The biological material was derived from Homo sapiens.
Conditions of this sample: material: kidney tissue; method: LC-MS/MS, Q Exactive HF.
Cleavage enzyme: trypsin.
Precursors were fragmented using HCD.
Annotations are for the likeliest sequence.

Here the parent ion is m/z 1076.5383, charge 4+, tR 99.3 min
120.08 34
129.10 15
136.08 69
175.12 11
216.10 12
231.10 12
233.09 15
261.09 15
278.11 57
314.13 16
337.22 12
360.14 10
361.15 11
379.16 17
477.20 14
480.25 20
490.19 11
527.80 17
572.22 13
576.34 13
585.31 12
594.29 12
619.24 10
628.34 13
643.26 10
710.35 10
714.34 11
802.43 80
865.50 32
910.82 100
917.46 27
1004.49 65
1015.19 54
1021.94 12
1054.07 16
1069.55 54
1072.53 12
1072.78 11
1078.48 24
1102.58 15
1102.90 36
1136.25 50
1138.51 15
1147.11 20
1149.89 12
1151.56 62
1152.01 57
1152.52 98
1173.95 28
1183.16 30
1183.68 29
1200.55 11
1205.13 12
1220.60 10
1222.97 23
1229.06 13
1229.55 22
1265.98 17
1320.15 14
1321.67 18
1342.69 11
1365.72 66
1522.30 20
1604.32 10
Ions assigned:
175.12	y_1 +R
527.80	y_8^2+
585.31	y_9^2+ +D
1054.07	y_18^2+
1147.11	y_19^2+ +W
1365.72	y_23^2+
910.82	y_23^3+
1522.30	y_26^2+ +PTD
1015.19	y_26^3+
1069.55	y_27^3+ +Y
1102.58	y_28^3+ +V
1136.25	y_29^3+ +T
1173.95	y_30^3+ +I
1222.97	y_31^3+ +F
1265.98	y_32^3+ +E
1342.69	y_34^3+ +TE
278.11	b_2 +YN
379.16	b_3 +T
261.09	b_2-17
361.15	b_3-18
490.19	b_4-18
619.24	b_5-18
216.10	internal NT
231.10	internal TE
314.13	internal PTD
360.14	internal TEE
477.20	internal YPTD
120.08	Imm-F
136.08	Imm-Y
Call: YNTEEFITVYPTDPPKDWPVVTLIAEDDRHYNIPVR (strong)
Mods: none; Chemical formula: C198H292N48O60; Calculated mass: 4302.1273 Da; Backbone bonds with an ion: 15 of 35; Protein: Ubiquitin thioesterase otulin (OTULIN, Q96BN8); Taxon: Homo sapiens; Neutral mass: 4302.124 Da